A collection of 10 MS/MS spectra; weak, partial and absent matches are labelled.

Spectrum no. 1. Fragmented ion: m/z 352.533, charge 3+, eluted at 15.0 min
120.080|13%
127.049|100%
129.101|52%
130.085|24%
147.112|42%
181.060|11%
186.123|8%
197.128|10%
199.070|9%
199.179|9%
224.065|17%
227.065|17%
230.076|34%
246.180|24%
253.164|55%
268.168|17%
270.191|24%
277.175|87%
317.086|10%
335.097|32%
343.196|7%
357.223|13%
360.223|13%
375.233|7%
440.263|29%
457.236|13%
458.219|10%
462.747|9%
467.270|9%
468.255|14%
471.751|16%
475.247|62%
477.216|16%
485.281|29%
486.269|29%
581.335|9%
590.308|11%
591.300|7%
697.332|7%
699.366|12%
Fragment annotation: y1 +K 147.112, y2 +V 246.180, y3 +N 360.223, y4 +D 475.247, y6 +E(-h2o)I 699.366, y8(2+) +RS 471.751, b2 +LR 270.191, b3 +S 357.223, b4 +E(-h2o) 468.255, b5 +I 581.335, y1-18 129.101, y1-17 130.085, y3-17 343.196, y4-18 457.236, y4-17 458.219, y8-18(2+) 462.747, b2-17 253.164, a4 440.263
Interpretation: LRSE(-h2o)IDNVK
Match confidence: favoured, 75%
Other possibilities: LRS(-h2o)EIDNVK (outside chance, 15%)
Species: Homo sapiens

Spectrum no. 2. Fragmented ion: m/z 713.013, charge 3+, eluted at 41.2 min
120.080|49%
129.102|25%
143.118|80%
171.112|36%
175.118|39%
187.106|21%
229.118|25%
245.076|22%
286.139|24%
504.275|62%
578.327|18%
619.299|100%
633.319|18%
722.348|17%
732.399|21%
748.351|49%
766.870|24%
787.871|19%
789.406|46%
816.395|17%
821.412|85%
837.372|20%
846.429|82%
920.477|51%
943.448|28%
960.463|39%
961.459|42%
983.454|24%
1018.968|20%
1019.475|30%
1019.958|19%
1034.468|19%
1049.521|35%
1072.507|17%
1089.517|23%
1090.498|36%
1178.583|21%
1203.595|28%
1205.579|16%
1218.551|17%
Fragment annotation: y1 +R 175.118, y4 +DLT 504.275, y5 +E 633.319, y6 +D 748.351, y8 +NV 961.459, y9 +E 1090.498, y10 +L 1203.595, y16(2+) 983.454, y17(2+) +A 1018.968, b2 +VA 171.112, b3 +D 286.139, y8-18 943.448, y12-17(2+) 722.348, a2 143.118, int. DL 229.118, int. DE 245.076, imm F 120.080, y17(2+) M+1 1019.475
Interpretation: VADEFNEKLENVDEDLTR with an M+1 precursor
Match confidence: probable, 90%
Chemical formula: C90H142N24O36; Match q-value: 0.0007; Species: Caenorhabditis elegans

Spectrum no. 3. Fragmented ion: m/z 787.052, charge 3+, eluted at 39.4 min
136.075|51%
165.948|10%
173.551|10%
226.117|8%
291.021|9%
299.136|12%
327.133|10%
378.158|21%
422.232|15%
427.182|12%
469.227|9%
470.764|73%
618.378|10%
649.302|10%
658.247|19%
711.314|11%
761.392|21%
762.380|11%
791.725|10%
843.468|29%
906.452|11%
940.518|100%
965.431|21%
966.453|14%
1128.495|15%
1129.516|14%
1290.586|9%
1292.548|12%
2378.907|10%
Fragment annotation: y7 843.468, y7(2+) 422.232, y8 +P 940.518, y8(2+) 470.764, b6 658.247, b7(2+) +P 378.158, b9 +PI 965.431, b10 +Y 1128.495, y15-18(2+) 906.452, int. QP 226.117, int. YY-28 299.136, int. YY 327.133, int. PPIYYQ 762.380, imm Y 136.075
Interpretation: YHN(deam)GGQPPIYYQPPQITQTR
Match confidence: favoured, 80%

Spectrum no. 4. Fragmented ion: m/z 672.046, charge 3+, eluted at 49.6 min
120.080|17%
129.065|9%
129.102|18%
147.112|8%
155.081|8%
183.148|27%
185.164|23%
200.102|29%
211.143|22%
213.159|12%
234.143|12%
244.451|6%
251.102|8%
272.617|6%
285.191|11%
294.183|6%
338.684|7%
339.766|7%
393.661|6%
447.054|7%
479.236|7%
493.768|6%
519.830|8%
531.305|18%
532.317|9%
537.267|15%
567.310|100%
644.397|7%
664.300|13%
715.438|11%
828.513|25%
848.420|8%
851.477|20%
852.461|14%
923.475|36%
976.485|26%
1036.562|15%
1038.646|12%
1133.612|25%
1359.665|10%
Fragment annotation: y1 +K 147.112, y2 +S 234.143, y5 +PSI 531.305, y6 +L 644.397, y7 +A 715.438, y8 +I 828.513, y10 +PI 1038.646, y10(2+) 519.830, y17(2+) 851.477, b2 +GA 129.065, b3 +A 200.102, b11 976.485, b12(2+) +P 537.267, y1-18 129.102
Interpretation: GAAIGNDGLGKPIIALPSISK, carrying a sodium ion in place of a proton (+21.982 Da) at an undetermined site
Match confidence: probable, 90%
Species: Caenorhabditis elegans

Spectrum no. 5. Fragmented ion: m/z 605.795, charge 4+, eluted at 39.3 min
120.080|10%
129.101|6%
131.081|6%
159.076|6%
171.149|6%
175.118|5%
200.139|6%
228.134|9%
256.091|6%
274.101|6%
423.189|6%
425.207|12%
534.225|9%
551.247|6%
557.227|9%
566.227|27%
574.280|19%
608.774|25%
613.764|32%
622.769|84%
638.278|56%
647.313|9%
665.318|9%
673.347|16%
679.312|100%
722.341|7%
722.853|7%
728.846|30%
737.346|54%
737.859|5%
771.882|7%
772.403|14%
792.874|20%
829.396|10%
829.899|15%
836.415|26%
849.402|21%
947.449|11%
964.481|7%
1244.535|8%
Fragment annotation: y3 +M(ox)EK 423.189, y4 +Q 551.247, y5 +S 638.278, y6 +V 737.346, y7 +V 836.415, y8 +Q 964.481, b9(2+) 566.227, b10 +L 1244.535, b10(2+) 622.769, b11(2+) +L 679.312, b12(2+) +V 728.846, b13(2+) +Q 792.874, y1-18 129.101, y4-17 534.225, y5-64 574.280, y6-64 673.347, y8-17 947.449, b9-18(2+) 557.227, b10-18(2+) 613.764, int. VQ-28 200.139, int. VQ 228.134
Interpretation: MM(diox)HTRPEESLLVQVVSQM(ox)EK
Match confidence: outside chance, 20%
Other possibilities: M(diox)MHTRPEESLLVQVVSQM(ox)EK (outside chance, 20%)

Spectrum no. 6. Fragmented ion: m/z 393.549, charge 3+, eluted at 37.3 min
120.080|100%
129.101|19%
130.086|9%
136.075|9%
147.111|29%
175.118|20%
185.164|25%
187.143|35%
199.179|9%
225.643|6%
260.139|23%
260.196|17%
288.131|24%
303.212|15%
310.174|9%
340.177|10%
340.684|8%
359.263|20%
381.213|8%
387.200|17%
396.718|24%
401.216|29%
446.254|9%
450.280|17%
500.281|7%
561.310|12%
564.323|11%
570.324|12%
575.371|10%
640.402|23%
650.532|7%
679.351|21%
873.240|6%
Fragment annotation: y1 +R 175.118, y2 +K 303.212, y3 +F 450.280, y3(2+) 225.643, y4 +N 564.323, y5 +D 679.351, y5(2+) 340.177, y6(2+) +L 396.718, y7(2+) +V 446.254, y9(2+) +T(-h2o)F 561.310, b3 +GT(-h2o)F 288.131, b4 +V 387.200, b5 +L 500.281, a3 260.139, imm F 120.080
Interpretation: GT(-h2o)FVLDNFKR
Match confidence: probable, 85%
Chemical formula: C55H83N15O14; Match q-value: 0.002; Species: Caenorhabditis elegans

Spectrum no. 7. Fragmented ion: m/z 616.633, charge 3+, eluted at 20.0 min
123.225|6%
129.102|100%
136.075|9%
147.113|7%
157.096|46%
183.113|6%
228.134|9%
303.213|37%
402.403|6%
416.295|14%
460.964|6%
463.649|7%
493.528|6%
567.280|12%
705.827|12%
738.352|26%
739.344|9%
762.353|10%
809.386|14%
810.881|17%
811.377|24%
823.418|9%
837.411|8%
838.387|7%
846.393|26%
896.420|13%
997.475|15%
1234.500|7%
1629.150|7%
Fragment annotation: y1 +K 147.113, y2 +R 303.213, y3 +L 416.295, y6 +GNC(triox) 738.352, y7 +A 809.386, y8 +S 896.420, y9 +T 997.475, y13(2+) 762.353, y14(2+) +P 810.881, y15(2+) +A 846.393, b2 +GV 157.096, b3 +A 228.134, a2 129.102, y14(2+) M+1 811.377
Interpretation: GVAPNHFQTSAGNC(triox)LRK
Match confidence: probable, 85%
Chemical formula: C76H122N26O26S; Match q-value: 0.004; Species: Caenorhabditis elegans

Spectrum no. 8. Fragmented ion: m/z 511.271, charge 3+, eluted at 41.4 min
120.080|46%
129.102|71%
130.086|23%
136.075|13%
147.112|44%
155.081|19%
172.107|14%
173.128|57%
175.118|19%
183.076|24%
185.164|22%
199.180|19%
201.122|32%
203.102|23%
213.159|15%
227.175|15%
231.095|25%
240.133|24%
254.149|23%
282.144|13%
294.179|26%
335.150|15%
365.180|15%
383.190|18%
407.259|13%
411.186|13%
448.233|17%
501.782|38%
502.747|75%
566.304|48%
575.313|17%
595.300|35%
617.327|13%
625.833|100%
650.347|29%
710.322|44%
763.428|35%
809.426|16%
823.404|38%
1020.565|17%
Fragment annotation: y1 +K 147.112, y2 +F 294.179, y3 +L 407.259, y5 +NE 650.347, y6 +L 763.428, y8 +EK 1020.565, y9(2+) +E 575.313, y10(2+) +T 625.833, b2 +(pyro)-EA 183.076, b3 +V 282.144, b4 +T 383.190, y1-18 129.102, y1-17 130.086, y8-18(2+) 501.782, y9-18(2+) 566.304, y10-17(2+) 617.327, b4-18 365.180, a2 155.081, a3 254.149, int. VT-28 173.128, int. VT 201.122, int. TE-28 203.102, int. TE 231.095, imm F 120.080
Interpretation: (pyro)-EAVTEEKLNELFK
Match confidence: favoured, 75%

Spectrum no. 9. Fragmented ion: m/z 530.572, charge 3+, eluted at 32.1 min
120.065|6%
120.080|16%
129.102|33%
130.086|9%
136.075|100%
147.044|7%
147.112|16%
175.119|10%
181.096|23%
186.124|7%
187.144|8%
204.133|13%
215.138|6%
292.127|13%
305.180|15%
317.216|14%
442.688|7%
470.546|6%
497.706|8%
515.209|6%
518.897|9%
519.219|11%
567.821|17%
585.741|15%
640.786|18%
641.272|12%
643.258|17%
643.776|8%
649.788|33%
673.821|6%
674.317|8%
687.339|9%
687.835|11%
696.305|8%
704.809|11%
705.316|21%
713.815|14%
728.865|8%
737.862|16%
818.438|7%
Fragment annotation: y1 +K 147.112, y2 +G 204.133, y3 +T 305.180, y8(2+) 442.688, y12(2+) 649.788, y13(2+) +Q 713.815, b2 +YQ 292.127, y1-18 129.102, y1-17 130.086, y2-18 186.124, y12-18(2+) 640.786, y12-17(2+) 641.272, y13-18(2+) 704.809, int. LT-28 187.144, int. LT 215.138, imm Y 136.075
Interpretation: YQALTEPSELDTGK plus a calcium ion in place of two protons (+37.947 Da), site not determined
Match confidence: uncertain, 40%

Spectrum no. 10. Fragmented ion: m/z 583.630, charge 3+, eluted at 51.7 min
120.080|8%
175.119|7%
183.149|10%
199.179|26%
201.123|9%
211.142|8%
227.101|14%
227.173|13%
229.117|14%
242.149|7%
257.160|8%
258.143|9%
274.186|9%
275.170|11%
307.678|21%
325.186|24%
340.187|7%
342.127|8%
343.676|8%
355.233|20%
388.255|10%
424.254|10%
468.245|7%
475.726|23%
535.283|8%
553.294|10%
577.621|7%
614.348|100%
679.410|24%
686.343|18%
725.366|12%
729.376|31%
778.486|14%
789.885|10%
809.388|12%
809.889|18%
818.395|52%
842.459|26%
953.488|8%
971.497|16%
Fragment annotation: y1 +R 175.119, y2 +V 274.186, y6 686.343, y6(2+) 343.676, y13(2+) 725.366, y14(2+) +E 789.885, y15(2+) +G 818.395, y2-17 257.160, y15-18(2+) 809.388, y15-17(2+) 809.889, b6-18 553.294, p-18(3+) 577.621, int. LPE 340.187
Interpretation: LGESAIVIELPEGEVR with a calcium ion in place of two protons (+37.947 Da) (unlocalised)
Match confidence: uncertain, 40%

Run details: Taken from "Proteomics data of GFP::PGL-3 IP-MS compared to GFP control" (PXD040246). The material is from Caenorhabditis elegans. Conditions of this sample: material: embryos; treatment: heat stress (26 °C); extract: GFP-Trap immunoprecipitation. The peptides result from digestion with trypsin. The fragmentation method was HCD, and the measurements were made on Orbitrap Exploris 480.